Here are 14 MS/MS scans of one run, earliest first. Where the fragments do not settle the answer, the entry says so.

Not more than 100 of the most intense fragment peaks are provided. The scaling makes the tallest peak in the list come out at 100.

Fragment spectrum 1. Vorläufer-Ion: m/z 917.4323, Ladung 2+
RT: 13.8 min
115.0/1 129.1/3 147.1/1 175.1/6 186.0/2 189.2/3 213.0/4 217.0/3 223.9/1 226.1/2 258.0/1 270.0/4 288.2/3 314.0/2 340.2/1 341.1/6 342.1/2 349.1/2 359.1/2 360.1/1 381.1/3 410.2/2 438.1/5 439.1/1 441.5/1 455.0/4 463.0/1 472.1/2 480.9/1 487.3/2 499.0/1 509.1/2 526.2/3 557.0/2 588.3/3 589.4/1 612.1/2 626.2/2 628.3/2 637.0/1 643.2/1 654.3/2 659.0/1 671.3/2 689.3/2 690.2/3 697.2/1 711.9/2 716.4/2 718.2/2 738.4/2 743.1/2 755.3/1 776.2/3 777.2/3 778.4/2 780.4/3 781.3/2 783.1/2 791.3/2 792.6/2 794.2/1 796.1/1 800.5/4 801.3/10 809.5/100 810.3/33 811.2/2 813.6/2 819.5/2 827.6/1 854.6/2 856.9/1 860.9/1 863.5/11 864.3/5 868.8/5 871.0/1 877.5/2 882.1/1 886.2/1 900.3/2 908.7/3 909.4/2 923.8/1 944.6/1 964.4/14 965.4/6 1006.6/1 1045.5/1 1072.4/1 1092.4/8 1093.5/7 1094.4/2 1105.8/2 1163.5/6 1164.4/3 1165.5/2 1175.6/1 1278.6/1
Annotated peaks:
y1 +R	175.1
y2 +L	288.2
y5 +TQA	588.3
y8 +SST	863.5
y9 +T	964.4
y10 +Q	1092.4
y11 +A	1163.5
y16(2+)	809.5
b2 +SE	217.0
b3 +P	314.0
b4-18	410.2
b7-17	654.3
a2	189.2
y8 M+1	864.3
y9 M+1	965.4
y10 M+1	1093.5
y11 M+1	1164.4
Peptide candidates:
* SEPNGAN[Deamidated]AQTSSTTQALR, 0.55
* SEPN[Deamidated]GANAQTSSTTQALR, 0.40
Same sequence; the site is what is uncertain.
Taxon: Drosophila melanogaster

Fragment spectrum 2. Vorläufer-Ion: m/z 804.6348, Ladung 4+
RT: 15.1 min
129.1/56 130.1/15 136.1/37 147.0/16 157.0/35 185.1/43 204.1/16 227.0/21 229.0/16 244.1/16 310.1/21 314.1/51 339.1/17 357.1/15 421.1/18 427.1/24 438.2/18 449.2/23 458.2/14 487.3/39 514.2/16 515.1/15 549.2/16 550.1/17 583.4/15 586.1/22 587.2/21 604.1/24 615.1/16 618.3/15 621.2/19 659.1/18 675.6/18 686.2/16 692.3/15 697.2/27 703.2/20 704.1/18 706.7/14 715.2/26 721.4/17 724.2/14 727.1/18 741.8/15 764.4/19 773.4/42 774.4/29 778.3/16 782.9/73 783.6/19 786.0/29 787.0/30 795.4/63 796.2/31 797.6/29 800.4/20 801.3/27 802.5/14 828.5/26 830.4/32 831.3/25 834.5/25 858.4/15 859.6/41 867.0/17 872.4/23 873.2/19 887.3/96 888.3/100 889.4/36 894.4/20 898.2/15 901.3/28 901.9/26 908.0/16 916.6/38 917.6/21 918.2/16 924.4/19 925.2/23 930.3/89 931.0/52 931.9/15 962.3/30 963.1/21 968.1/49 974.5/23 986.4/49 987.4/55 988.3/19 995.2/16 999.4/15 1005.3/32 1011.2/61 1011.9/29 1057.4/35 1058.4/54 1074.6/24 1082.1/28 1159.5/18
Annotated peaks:
y1 +K	147.0
y2 +G	204.1
y5 +PSV	487.3
y8 +GEK	801.3
y9 +D	916.6
y15(2+)	773.4
y17(2+) +GD	859.6
y19(2+) +DN[Deamidated]	974.5
y21(2+) +NT	1082.1
y29(3+)	1011.2
b2 +SP	185.1
b3 +E	314.1
b4 +I	427.1
b5 +S	514.2
b7 +SN	715.2
b15(2+)	778.3
y1-18	129.1
b6-18	583.4
a2	157.0
b18(2+) or y18-18(2+)	908.0
y8 M+1	802.5
y9 M+1	917.6
Peptide candidates:
* SPEISSNPIKNTDN[Deamidated]GDGSKVEEDGEKPSVGK, 0.85
Precursor mass error: -0.4 ppm
Explained intensity: 24%
Order taken from the database: S1-P2, S6-N7, P8-K10, N11-T12, D13-N14, G17-E22, G24-K26, P27-V29

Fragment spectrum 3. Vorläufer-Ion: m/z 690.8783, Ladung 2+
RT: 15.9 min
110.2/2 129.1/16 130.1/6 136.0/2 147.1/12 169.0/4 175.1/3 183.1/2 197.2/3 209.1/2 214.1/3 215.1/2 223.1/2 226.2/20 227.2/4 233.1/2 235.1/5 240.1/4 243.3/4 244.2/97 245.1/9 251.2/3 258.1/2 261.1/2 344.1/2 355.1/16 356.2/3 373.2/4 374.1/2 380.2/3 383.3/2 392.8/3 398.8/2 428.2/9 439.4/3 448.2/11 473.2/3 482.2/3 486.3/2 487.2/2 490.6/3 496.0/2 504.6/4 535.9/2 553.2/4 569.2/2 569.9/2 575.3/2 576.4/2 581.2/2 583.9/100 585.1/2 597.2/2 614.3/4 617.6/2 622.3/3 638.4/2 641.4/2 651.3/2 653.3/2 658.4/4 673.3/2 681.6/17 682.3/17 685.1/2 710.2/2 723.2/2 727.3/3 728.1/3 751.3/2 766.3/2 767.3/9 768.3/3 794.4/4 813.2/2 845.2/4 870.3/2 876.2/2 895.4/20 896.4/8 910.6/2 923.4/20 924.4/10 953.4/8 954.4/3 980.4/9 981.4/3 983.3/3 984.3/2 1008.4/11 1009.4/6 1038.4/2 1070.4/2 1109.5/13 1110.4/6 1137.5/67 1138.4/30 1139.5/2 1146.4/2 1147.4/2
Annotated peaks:
y1 +K	147.1
y2 +P	244.2
y3 +E	373.2
y4 +I	486.3
y5 +Q	614.3
y8 +PLE	953.4
y9 +R	1109.5
y10(2+) +G	583.9
b4	428.2
b6 +PL	638.4
b7 +E	767.3
b8 +Q	895.4
b8(2+)	448.2
b9 +I	1008.4
b10 +E	1137.5
y1-18	129.1
y2-18	226.2
y3-18	355.1
b2-18	197.2
a9	980.4
precursor-18(2+)	681.6
b7 M+1	768.3
b8 M+1	896.4
y8 M+1	954.4
b9 M+1	1009.4
y9 M+1	1110.4
b10 M+1	1138.4
Peptide candidates:
* VN[Deamidated]GRPLEQIEPK, 0.90
Precursor mass error: +0.8 ppm
Explained intensity: 68%
Taxon: Drosophila melanogaster
Order taken from the database: V1-N2, P5-L6

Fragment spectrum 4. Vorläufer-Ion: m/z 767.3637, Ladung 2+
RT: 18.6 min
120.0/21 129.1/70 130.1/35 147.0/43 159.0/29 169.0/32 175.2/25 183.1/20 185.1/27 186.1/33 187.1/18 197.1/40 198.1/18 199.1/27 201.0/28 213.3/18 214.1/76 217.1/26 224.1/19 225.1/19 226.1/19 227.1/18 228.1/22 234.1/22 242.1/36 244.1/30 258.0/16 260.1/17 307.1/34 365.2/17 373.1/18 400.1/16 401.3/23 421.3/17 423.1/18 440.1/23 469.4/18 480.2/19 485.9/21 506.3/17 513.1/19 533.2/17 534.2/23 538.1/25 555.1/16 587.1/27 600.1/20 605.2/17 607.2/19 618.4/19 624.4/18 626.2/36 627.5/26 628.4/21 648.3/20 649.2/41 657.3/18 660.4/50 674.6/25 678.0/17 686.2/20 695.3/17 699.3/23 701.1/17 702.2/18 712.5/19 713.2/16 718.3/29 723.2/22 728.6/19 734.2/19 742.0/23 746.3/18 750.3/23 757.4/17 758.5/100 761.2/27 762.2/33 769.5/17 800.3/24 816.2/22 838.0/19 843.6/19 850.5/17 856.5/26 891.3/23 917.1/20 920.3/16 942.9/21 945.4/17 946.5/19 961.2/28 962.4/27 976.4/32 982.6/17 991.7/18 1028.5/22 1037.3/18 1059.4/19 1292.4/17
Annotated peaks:
y1 +K	147.0
y2 +C[Carbamidomethyl]	307.1
y4 +NL	534.2
y5 +N[Deamidated]	649.2
y6 +I	762.2
y7 +E	891.3
y8 +A	962.4
y11 +SEN	1292.4
b2 +QL	242.1
y1-18	129.1
y9-17	1059.4
b2-18	224.1
b4-18	440.1
b5-17	555.1
b6-17	626.2
a2	214.1
precursor-18(2+)	758.5
Peptide candidates:
* QLSENAEIN[Deamidated]NLC[Carbamidomethyl]K, 0.90
Precursor mass error: -0.8 ppm
Explained intensity: 26%
Taxon: Drosophila melanogaster
Order taken from the database: Q1-L2, S3-N5, N10-L11

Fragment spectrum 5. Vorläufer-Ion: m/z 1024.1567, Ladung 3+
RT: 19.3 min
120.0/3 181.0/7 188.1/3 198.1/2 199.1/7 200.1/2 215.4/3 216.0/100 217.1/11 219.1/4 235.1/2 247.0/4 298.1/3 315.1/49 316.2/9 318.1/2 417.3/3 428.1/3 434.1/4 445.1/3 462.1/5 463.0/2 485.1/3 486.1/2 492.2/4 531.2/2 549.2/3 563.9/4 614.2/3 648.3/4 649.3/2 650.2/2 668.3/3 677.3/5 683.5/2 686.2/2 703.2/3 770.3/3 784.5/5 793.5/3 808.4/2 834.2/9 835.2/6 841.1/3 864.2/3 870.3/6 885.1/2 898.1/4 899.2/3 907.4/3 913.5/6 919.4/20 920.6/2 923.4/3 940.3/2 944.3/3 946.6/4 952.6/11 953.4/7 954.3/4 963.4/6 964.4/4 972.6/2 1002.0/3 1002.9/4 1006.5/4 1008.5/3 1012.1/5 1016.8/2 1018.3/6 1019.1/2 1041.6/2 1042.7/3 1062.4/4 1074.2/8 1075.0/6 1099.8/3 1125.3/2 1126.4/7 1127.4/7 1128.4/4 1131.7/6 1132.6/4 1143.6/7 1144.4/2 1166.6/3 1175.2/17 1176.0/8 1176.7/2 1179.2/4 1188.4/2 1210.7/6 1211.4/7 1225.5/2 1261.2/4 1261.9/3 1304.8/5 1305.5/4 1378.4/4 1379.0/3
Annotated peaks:
y4	492.2
y5 +R	648.3
y8 +EGE	963.4
y9 +Y	1126.4
y10 +V	1225.5
y13(2+) +TIQ	784.5
y18(2+)	1074.2
y20(2+) +SD	1175.2
y22(2+) +TA	1261.2
y24(3+) +FS	919.4
b2 +SQ	216.0
b3 +V	315.1
b5 +FS	549.2
b6 +T	650.2
b8 +AS	808.4
b9 +D	923.4
b2-17	199.1
b3-17	298.1
b5-18	531.2
a2	188.1
y14(2+) or y7	834.2
y25(3+) or y16(2+)	952.6
imm F	120.0
y8 M+1	964.4
y9 M+1	1127.4
Peptide candidates:
* SQVFSTASDNQHTVTIQVYEGERPM[Oxidation]TK selected as M+1, 0.90
Explained intensity: 50%
Order taken from the database: S1-Q2, F4-S5, N10-V14, T15-Q17, E20-E22, P24-K27

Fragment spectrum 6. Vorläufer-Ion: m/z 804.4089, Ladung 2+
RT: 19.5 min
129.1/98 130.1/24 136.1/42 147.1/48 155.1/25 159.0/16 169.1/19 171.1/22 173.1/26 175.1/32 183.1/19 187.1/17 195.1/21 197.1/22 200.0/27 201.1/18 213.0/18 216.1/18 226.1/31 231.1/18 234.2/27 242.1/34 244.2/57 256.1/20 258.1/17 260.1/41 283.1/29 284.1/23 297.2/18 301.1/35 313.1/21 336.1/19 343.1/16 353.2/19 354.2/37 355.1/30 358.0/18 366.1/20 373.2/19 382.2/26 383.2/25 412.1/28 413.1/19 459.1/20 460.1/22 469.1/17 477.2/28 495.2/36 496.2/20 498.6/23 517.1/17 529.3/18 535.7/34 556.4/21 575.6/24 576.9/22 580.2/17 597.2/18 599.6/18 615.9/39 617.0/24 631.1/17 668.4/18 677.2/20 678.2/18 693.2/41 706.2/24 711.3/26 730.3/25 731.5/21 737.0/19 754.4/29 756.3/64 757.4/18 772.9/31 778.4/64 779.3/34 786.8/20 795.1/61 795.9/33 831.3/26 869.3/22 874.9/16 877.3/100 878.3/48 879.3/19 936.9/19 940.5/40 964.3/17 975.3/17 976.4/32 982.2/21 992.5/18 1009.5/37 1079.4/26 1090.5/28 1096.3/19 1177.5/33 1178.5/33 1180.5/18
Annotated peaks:
y1 +K	147.1
y2 +L	260.1
y3 +I	373.2
y6 +C[Carbamidomethyl]GS	677.2
y7 +T	778.4
y8 +V	877.3
y9 +V	976.4
y10 +N	1090.5
y11 +S	1177.5
b2 +GA	129.1
b3 +A	200.0
b4 +T	301.1
b6 +ES	517.1
b7 +N	631.1
b8 +V	730.3
y2-18	242.1
b4-18	283.1
b5-18	412.1
precursor-18(2+)	795.1
y7 M+1	779.3
y8 M+1	878.3
Peptide candidates:
* GAATESNVVTC[Carbamidomethyl]GSILK selected as M+1, 0.99
Explained intensity: 30%
Taxon: Drosophila melanogaster
Order taken from the database: G1-A2, C11-S13

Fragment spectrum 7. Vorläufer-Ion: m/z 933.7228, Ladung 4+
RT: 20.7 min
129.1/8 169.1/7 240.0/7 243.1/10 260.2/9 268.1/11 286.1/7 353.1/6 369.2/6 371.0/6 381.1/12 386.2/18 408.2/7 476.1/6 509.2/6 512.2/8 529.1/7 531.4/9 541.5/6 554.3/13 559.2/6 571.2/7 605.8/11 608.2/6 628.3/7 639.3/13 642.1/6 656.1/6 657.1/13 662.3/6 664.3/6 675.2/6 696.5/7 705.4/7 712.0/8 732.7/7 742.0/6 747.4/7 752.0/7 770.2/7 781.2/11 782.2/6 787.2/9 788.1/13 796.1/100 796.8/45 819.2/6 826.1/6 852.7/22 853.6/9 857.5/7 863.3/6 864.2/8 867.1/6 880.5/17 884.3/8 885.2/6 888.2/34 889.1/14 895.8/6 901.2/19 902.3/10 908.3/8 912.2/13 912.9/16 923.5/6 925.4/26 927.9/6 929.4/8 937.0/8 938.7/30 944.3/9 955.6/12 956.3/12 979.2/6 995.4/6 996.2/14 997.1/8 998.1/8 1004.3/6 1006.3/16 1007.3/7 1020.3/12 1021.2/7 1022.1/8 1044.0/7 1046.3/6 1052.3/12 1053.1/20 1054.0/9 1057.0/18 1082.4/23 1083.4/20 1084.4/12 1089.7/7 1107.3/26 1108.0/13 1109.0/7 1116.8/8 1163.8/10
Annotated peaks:
y2 +IK	260.2
y5 +RPD	628.3
y8 +GGD	857.5
y10 +PQ	1082.4
y11(2+) +K	605.8
y13(2+) +VI	712.0
y15(2+) +PA	796.1
y17(2+) +AI	888.2
y19(2+) +NT	995.4
y28(3+)	1020.3
b9	788.1
b10 +I	901.2
y2-17	243.1
b8-18	656.1
b8-17	657.1
b9-18	770.2
b10 M+1	902.3
y10 M+1	1083.4
Peptide candidates:
* SGSGN[Deamidated]GNVNINQTQQQNNTAIPAVIKPQGGDRPDIK, 0.75
* SGSGNGN[Deamidated]VNINQTQQQNNTAIPAVIKPQGGDRPDIK, 0.10
Same sequence; the site is what is uncertain.

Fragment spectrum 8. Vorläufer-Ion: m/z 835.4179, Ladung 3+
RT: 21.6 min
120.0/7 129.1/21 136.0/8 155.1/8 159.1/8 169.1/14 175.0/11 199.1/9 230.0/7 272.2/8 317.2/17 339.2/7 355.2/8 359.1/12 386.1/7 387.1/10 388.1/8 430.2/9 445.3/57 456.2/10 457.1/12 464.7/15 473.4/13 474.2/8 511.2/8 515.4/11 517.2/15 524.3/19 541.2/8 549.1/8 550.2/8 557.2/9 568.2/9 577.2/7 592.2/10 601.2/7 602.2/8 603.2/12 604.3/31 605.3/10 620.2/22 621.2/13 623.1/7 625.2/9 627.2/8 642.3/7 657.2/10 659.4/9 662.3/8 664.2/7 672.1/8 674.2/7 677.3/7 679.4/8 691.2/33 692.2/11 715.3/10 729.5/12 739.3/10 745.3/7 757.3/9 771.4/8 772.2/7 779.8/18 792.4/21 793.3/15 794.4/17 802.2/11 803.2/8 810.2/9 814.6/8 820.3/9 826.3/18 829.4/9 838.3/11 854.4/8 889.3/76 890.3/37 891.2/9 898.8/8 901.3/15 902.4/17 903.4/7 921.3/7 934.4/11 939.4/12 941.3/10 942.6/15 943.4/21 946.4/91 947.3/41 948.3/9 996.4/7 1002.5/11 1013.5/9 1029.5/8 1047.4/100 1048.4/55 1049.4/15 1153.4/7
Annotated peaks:
y1 +R	175.0
y3 +AA	317.2
y3(2+)	159.1
y4 +I	430.2
y5 +S	517.2
y6 +S	604.3
y7 +S	691.2
y8 +T	792.4
y9 +P	889.3
y9(2+)	445.3
y10 +G	946.4
y11 +T	1047.4
y11(2+)	524.3
y13(2+) +GV	602.2
y15(2+) +GG	659.4
y17(2+) +GN	745.3
b2 +TK	230.0
b3 +E	359.1
b8	902.4
b16(2+)	729.5
b17(2+) +T	779.8
y7-17	674.2
b4-17	457.1
b5-18	603.2
b14-18(2+)	642.3
precursor-18(3+)	829.4
imm F	120.0
y6 M+1	605.3
y7 M+1	692.2
y9 M+1	890.3
b8 M+1	903.4
y10 M+1	947.3
y11 M+1	1048.4
Peptide candidates:
* TKEN[Deamidated]FPALGGGNGGGVTGPTSSSIAAR, 0.60
* TKENFPALGGGN[Deamidated]GGGVTGPTSSSIAAR, 0.25
Same sequence; the site is what is uncertain.

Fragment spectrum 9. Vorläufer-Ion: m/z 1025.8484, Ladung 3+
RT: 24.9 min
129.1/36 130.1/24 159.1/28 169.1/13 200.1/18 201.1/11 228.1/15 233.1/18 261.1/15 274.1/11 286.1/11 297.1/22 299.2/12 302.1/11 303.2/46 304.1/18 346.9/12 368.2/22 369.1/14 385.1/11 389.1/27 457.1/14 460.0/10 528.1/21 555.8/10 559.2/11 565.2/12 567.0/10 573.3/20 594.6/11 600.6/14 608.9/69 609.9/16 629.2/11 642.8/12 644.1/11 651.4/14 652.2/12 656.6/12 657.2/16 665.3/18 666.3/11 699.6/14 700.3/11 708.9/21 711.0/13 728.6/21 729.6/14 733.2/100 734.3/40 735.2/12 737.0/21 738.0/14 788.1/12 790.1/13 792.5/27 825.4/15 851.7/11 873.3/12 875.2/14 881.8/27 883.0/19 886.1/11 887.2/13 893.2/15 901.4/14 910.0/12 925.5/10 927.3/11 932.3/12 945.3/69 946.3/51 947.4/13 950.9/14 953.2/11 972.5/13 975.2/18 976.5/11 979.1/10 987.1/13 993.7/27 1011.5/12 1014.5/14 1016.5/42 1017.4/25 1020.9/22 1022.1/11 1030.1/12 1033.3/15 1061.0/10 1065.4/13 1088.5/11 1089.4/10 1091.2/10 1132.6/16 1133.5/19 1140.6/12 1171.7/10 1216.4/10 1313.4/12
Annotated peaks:
y2 +QR	303.2
y4 +FD	565.2
y6 +PA	733.2
y8 +PD	945.3
y9 +A	1016.5
b9	932.3
b12(2+) +VNA	608.9
b13(2+) +I	665.3
b14(2+) +S	708.9
b16(2+) +WC[Carbamidomethyl]	881.8
b19(2+) +PAQ	1030.1
b20(2+) +A	1065.4
b22(2+) +PD	1171.7
y8-18	927.3
imm W	159.1
y6 M+1	734.3
y8 M+1	946.3
y9 M+1	1017.4
Peptide candidates:
* KIPNAHTIGVNAISWC[Carbamidomethyl]PAQAPDPAFDQR selected as M+1, 0.99
Explained intensity: 34%
Taxon: Drosophila melanogaster
Order taken from the database: K1-G9, V10-A12, W15-C16, P17-Q19, P21-D22, P23-A24, F25-D26, Q27-R28

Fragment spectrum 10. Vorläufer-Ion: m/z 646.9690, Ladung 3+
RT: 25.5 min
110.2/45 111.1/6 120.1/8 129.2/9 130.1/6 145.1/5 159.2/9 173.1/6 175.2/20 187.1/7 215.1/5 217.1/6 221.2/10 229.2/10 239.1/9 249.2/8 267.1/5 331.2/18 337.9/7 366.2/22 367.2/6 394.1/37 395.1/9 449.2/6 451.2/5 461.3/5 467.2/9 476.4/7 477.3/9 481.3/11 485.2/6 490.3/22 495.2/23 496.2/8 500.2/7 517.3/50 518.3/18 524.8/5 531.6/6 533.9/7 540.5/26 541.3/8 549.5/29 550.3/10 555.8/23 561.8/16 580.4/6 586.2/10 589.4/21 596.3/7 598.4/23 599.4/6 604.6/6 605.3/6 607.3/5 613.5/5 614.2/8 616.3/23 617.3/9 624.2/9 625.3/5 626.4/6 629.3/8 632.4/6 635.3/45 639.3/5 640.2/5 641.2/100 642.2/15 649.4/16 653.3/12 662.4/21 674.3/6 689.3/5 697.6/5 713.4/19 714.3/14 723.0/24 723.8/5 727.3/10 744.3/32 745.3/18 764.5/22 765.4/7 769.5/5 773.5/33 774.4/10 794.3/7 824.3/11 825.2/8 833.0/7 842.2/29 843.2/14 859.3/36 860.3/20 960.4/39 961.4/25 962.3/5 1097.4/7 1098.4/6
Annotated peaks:
y1 +R	175.2
y3 +GV	331.2
y4 +W	517.3
y5 +V	616.3
y6 +Q	744.3
y7 +D	859.3
y8 +T	960.4
y9 +H	1097.4
y9(2+)	549.5
y11(2+) +AE	649.4
y12(2+) +F	723.0
y13(2+) +T	773.5
y14(3+) +H	561.8
b3 +C[Pyro-carbamidomethyl]LH	394.1
b4 +T	495.2
b6 +FA	713.4
b8(2+) +EH	490.3
b10(2+) +TD	598.4
b11(2+) +Q	662.4
y4-17	500.2
y6-17	727.3
b5-18	624.2
b11-18(2+)	653.3
a2	229.2
a3	366.2
b7-18 or b14-18(2+)	824.3
b7 or y14(2+)	842.2
precursor-18(3+)	641.2
imm H	110.2
imm F	120.1
imm W	159.2
b3 M+1	395.1
b4 M+1	496.2
y4 M+1	518.3
y5 M+1	617.3
b5-18 M+1	625.3
y6 M+1	745.3
y7 M+1	860.3
y8 M+1	961.4
y9 M+1	1098.4
Peptide candidates:
* C[Pyro-carbamidomethyl]LHTFAEHTDQVWGVR, 0.70

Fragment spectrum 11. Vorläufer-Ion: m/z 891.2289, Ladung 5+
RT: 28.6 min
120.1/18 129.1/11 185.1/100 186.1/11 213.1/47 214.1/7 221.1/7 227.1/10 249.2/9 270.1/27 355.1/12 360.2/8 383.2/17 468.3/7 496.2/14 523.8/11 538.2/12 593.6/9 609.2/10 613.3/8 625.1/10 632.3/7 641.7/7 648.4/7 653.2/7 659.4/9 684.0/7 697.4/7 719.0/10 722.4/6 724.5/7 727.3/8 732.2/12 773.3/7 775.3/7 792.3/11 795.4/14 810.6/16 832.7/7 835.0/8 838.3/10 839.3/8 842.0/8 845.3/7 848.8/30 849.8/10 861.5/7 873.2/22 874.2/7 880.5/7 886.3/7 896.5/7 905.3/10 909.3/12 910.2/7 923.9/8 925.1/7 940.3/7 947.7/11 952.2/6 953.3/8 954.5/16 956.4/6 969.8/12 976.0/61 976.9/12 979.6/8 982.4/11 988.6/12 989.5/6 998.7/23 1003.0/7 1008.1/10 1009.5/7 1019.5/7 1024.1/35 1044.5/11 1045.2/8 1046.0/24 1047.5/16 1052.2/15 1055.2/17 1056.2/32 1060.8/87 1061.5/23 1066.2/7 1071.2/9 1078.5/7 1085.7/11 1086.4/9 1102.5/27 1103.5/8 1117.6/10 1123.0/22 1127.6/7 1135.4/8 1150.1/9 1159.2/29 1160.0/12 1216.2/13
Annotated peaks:
y4	538.2
y5 +D	653.2
y7 +GQ	838.3
y8 +A	909.3
y9(2+) +H	523.8
y10 +A	1117.6
y14(2+)	795.4
y16(2+) +KE	923.9
y17(2+) +E	988.6
y18(2+) +D	1046.0
y19(2+) +L	1102.5
y20(2+) +L	1159.2
y22(3+) +II	848.8
y26(3+)	976.0
y30(3+)	1123.0
b2 +IV	213.1
b3 +F	360.2
b9	956.4
y1-18	129.1
a2	185.1
imm F	120.1
y8 M+1	910.2
Peptide candidates:
* IVFTGEGDHEPESQPGDIIILLDEKEHSTFAHAGQDLM[Oxidation]MK selected as M+1, 0.50
* IVFTGEGDHEPESQPGDIIILLDEKEHSTFAHAGQDLMM[Oxidation]K selected as M+1, 0.50
Same sequence; the site is what is uncertain.
Taxon: Drosophila melanogaster

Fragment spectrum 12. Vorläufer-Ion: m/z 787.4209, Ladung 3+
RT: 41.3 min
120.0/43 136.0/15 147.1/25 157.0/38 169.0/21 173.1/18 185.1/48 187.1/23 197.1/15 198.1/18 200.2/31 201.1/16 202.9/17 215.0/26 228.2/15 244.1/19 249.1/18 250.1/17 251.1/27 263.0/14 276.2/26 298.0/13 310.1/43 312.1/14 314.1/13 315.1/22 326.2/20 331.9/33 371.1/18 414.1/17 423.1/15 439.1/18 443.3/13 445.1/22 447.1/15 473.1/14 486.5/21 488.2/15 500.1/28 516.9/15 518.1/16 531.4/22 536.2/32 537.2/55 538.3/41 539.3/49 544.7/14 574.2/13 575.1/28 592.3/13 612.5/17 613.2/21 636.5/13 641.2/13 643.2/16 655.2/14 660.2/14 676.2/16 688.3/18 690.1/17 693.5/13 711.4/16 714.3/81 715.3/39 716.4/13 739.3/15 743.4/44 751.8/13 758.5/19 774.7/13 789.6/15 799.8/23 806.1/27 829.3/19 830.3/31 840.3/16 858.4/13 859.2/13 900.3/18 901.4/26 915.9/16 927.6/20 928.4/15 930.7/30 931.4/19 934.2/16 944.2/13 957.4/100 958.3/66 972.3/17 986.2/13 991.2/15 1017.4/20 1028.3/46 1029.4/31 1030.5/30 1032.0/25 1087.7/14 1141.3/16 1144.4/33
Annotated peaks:
y1 +K	147.1
y6	714.3
y7 +D	829.3
y8 +A	900.3
y9 +G	957.4
y10 +A	1028.3
y11 +L	1141.3
y21(2+)	1087.7
y22(2+) +L	1144.4
b2 +AL	185.1
b3 +F	331.9
b4 +D	447.1
b6 +AG	575.1
b7 +I	688.3
b11(2+)	544.7
y3-18	371.1
a2	157.0
b5-18 or y4-18	500.1
y4 or b5	518.1
imm F	120.0
y6 M+1	715.3
y9 M+1	958.3
y10 M+1	1029.4
Peptide candidates:
* ALFDAGITSLVELAGADPVELEK selected as M+2, 0.99
Explained intensity: 34%
Taxon: Drosophila melanogaster
Order taken from the database: A5-G6, T8-V11, P18-E22

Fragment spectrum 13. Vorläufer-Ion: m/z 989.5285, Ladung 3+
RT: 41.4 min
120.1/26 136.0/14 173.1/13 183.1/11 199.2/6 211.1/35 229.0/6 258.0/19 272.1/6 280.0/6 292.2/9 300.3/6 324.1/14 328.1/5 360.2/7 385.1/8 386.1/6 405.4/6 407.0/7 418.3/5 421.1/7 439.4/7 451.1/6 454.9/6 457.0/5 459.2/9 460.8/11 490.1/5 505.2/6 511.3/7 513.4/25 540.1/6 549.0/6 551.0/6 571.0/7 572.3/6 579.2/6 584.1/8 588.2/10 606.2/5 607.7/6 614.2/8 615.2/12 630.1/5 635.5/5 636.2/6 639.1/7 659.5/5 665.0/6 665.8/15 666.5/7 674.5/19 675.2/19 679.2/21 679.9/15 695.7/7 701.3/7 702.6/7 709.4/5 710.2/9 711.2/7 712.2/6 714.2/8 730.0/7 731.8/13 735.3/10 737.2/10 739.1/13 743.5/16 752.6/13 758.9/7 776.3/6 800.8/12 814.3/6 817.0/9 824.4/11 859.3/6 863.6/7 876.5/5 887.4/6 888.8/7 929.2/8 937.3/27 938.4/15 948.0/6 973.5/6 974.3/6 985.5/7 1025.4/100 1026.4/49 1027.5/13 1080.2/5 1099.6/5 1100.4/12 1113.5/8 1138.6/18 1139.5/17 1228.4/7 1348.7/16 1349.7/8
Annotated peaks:
y5	588.2
y6 +L	701.3
y7 +L	814.3
y9 +PN	1025.4
y9(2+)	513.4
y10 +L	1138.6
y12 +PL	1348.7
y13(2+) +L	731.8
b3 +SIG	258.0
b9	824.4
b10 +L	937.3
b11 +Y	1100.4
b12 +Q	1228.4
b12(2+)	615.2
b13(2+) +E	679.2
b14(2+) +F	752.6
y3-17	385.1
b2-18	183.1
a2	173.1
y4 or b6	459.2
b15-17(2+) or b15-18(2+)	800.8
imm F	120.1
imm Y	136.0
b10 M+1	938.4
y9 M+1	1026.4
y12 M+1	1349.7
Peptide candidates:
* SIGGGSHDLLYQEFLPLLPNLLEGLNR selected as M+1, 0.60
* SIGGGSHDLLYQEFLPLLPN[Deamidated]LLEGLNR, 0.25
Deamidation and a 13C precursor both add about 1 Da.
Taxon: Drosophila melanogaster

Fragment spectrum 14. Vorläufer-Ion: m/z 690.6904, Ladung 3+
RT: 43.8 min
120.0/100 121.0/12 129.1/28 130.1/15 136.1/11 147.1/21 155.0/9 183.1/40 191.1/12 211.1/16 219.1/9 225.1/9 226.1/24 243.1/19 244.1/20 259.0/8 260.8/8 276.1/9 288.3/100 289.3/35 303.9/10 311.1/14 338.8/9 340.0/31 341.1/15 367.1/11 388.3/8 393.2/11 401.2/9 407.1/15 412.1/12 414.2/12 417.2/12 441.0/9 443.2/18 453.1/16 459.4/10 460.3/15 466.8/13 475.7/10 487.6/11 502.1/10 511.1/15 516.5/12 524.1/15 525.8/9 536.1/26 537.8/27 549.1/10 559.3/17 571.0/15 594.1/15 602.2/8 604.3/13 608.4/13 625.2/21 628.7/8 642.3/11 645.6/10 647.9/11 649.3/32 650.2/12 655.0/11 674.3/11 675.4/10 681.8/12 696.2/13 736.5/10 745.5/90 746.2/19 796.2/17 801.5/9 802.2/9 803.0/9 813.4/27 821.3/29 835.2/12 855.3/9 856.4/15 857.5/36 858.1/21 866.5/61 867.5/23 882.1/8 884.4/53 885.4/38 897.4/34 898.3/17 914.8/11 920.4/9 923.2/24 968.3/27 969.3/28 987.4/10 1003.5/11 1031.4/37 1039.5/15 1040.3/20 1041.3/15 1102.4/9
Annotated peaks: none made
Peptide candidates: no confident match

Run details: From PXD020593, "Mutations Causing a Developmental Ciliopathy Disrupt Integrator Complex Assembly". The study covers Drosophila melanogaster and Homo sapiens. Sample details: strain: S2. Enzyme: trypsin. The spectra were recorded on Orbitrap Fusion. Low-resolution MS/MS; allow 0.5 m/z on fragment masses.